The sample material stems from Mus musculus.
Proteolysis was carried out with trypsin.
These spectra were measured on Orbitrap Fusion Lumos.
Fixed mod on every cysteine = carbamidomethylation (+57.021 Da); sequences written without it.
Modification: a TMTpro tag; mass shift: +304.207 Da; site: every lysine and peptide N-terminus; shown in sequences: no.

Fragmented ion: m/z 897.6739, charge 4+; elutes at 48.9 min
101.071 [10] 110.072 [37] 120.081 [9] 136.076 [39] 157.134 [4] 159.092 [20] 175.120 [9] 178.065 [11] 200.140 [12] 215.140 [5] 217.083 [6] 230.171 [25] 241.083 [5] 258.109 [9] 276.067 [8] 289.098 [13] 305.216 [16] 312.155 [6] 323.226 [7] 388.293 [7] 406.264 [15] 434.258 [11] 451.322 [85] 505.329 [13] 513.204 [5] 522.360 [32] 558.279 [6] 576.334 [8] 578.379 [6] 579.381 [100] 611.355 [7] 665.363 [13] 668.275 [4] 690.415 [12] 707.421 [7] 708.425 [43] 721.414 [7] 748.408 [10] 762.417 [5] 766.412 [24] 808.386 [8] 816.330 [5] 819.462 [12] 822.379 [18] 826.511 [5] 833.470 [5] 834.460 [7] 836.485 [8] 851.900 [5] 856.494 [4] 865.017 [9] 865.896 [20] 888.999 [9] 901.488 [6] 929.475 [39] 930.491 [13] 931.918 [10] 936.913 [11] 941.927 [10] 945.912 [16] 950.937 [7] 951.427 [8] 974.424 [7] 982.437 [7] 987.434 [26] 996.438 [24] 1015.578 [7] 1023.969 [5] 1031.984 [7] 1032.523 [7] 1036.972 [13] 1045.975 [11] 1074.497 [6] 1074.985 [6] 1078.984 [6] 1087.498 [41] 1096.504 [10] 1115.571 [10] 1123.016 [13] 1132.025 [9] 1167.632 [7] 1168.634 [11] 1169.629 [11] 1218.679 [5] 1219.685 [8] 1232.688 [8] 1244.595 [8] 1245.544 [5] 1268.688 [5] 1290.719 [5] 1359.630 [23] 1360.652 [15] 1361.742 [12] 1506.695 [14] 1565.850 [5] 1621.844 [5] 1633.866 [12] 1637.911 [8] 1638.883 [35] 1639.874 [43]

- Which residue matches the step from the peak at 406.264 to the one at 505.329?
  Here the gap is 99.065, a match for valine (V) with its residue mass of 99.068.

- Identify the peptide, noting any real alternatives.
  1. TVCTYWEDFHSCTVTALTDCQEGAK 99%

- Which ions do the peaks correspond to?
  101.07: immonium Q
110.07: immonium H
120.08: immonium F
136.08: immonium Y
159.09: immonium W
215.14: int(LT)
217.08: int(TD)
258.11: int(QE)
276.07: int(DC)
289.10: int(CQ)
305.22: tag ion
406.26: b_1
451.32: y_1
505.33: b_2
522.36: y_2
579.38: y_3
665.36: b_3
690.42: y_4-H2O
708.43: y_4
748.41: b_4-H2O
766.41: b_4
819.46: y_5-NH3
822.38: b_10(2+)
836.49: y_5
865.90: b_11(2+)
901.49: a_5
929.48: b_5
936.91: b_12-H2O(2+)
945.91: b_12(2+)
987.43: b_13-H2O(2+)
996.44: b_13(2+)
1036.97: b_14-H2O(2+)
1045.98: b_14(2+)
1087.50: b_15-H2O(2+)
1096.50: b_15(2+)
1123.02: b_16-H2O(2+)
1132.03: b_16(2+)
1244.60: b_7
1359.63: b_8
1506.70: b_9

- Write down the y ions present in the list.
  y1, y2, y3, y4 and y5.

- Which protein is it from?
  Neuritin (Nrn1, Q8CFV4), residues 64 to 88.

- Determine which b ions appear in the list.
  b1, b2, b3, b4, b5, b7, b8, b9, b10, b11, b12, b13, b14, b15 and b16.

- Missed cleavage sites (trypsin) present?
  Count: 0.